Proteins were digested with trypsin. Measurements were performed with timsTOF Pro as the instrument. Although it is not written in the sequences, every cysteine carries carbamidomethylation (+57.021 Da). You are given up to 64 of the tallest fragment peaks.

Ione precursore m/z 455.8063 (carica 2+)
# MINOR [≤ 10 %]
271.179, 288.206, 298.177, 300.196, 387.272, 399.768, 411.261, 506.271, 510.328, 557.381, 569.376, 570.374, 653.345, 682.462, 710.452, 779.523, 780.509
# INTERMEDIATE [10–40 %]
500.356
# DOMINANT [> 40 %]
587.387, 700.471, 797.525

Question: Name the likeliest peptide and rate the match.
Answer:
1. IPISLVLR (90%)

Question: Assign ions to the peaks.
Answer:
- y5+, 587.387
- y7+, 797.525
- y6+, 700.471
- y4+, 500.356
- y3+, 387.272
- int(PISLV), 510.328
- b4+, 411.261
- int(PIS), 298.177
- y5-H2O+, 569.376
- y2+, 288.206
- y6-H2O+, 682.462
- y2-NH3+, 271.179